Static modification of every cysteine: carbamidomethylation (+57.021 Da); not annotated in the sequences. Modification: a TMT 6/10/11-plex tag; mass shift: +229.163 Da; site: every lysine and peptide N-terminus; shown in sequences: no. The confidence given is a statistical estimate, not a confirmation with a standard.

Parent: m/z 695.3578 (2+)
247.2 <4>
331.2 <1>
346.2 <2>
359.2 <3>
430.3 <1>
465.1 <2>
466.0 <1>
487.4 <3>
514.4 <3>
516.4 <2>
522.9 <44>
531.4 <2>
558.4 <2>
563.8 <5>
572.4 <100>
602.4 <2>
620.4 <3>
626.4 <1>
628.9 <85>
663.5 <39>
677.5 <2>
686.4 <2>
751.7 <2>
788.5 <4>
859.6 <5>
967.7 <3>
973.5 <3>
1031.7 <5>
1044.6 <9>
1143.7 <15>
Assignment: AEGSDVANAVLD
How sure: highly likely
PTMs: only the fixed ones | Molecular formula: C55[13C]4H97N14[15N]O23 | Theoretical neutral mass: 1388.6986 Da | Intensity explained: 15% | Cleavages seen: 7 of 11 | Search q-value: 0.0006 | Peptide ends: one end was not made by the enzyme | Residues whose order the peaks leave open: A1-E2, S4-V6, L11-D12
Ion assignments:
247.2 <4> [y_2]
331.2 <1> [none]
346.2 <2> [y_3]
359.2 <3> [none]
430.3 <1> [b_2]
465.1 <2> [none]
466.0 <1> [none]
487.4 <3> [b_3]
514.4 <3> [y_5-NH3]
516.4 <2> [none]
522.9 <44> [none]
531.4 <2> [y_5]
558.4 <2> [none]
563.8 <5> [none]
572.4 <100> [none]
602.4 <2> [y_6]
620.4 <3> [none]
626.4 <1> [none]
628.9 <85> [none]
663.5 <39> [none]
677.5 <2> [none]
686.4 <2> [none]
751.7 <2> [none]
788.5 <4> [b_6]
859.6 <5> [b_7]
967.7 <3> [none]
973.5 <3> [b_8]
1031.7 <5> [none]
1044.6 <9> [b_9]
1143.7 <15> [b_10]

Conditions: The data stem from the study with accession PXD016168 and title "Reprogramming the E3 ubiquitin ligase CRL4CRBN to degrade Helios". The sample comes from Homo sapiens. Sample details: run type: fraction series; strain: Jurkat; material: cells; health: T-cell acute lymphoblastic leukemia cell line; time: 4 hours; tmt channels: vehicle (DMSO) x3, ALV1 1 µM, ALV2 1 µM; fraction: 19. Digestion of the proteins employed trypsin. Instrument used: Orbitrap Fusion Lumos. Fragmentation used: CID. Fragment tolerance: 0.5 m/z.